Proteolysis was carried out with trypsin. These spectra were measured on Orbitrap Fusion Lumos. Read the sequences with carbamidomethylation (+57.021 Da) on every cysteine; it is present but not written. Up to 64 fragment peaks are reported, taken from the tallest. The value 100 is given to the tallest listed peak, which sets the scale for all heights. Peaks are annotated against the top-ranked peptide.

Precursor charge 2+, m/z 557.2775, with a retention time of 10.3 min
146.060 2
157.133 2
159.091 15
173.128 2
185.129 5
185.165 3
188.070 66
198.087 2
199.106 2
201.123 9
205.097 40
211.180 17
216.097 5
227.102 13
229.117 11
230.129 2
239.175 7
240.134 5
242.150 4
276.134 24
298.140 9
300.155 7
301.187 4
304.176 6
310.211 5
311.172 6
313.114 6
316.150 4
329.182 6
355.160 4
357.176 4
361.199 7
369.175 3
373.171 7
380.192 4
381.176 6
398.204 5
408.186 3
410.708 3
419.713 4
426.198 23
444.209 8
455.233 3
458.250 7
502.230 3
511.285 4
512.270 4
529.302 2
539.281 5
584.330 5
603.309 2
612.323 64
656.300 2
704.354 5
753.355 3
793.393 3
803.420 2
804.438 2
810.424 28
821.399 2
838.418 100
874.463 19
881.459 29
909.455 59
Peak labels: 159.091 (immonium W), 199.106 (int(PE-CO)), 205.097 (y1), 227.102 (int(PE)), 276.134 (y2), 298.140 (int(PEA)), 304.176 (b2), 355.160 (int(GPEA)), 361.199 (b3), 381.176 (int(PGPE)), 410.708 (b8-H2O++), 419.713 (b8++), 455.233 (b9++), 458.250 (b4), 502.230 (y4), 584.330 (a6), 612.323 (b6), 656.300 (y6), 753.355 (y7), 810.424 (a8), 821.399 (b8-NH3), 838.418 (b8), 881.459 (a9), 909.455 (b9)
Peptide candidates:
1. RFGPPGPEAW [99%]
Chemical formula: C53H72N14O13
Explained intensity: 61%
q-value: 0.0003
Neutral mass: 1112.540 Da
Order not fixed by the main ion series: R1-F2, P5-G6, P7-E8